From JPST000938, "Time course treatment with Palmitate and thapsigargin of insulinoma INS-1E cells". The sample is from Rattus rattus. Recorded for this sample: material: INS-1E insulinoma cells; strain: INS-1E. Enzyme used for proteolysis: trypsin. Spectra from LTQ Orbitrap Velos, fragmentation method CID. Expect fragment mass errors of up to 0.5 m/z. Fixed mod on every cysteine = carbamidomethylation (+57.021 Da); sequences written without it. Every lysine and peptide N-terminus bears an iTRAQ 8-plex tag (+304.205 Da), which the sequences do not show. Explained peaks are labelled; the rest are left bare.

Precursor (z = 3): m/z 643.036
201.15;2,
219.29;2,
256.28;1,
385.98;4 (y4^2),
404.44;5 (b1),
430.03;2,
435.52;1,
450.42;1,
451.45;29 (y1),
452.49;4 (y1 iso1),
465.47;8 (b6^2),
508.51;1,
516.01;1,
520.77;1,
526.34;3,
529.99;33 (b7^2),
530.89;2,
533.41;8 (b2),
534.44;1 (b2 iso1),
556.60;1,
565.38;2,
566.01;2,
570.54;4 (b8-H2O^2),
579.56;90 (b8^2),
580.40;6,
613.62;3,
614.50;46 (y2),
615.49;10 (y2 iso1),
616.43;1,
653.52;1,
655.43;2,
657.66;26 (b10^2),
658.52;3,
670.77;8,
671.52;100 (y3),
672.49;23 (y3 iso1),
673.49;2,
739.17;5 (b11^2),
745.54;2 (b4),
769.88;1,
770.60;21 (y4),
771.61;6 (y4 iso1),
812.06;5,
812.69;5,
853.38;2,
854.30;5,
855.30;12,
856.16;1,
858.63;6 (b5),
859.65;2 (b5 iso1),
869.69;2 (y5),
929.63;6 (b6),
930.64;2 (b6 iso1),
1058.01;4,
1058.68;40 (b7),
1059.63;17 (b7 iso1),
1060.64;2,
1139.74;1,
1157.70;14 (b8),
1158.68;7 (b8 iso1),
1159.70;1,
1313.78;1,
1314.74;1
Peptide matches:
1) VEPDLAEVVGYK, very high
Modified residues: only the fixed ones
Elemental formula: C74[13C]14H143N19[15N]2O26
Calculated monoisotopic mass: 1926.0924 Da
Matched intensity: 85%
Backbone bonds with an ion: 10 of 11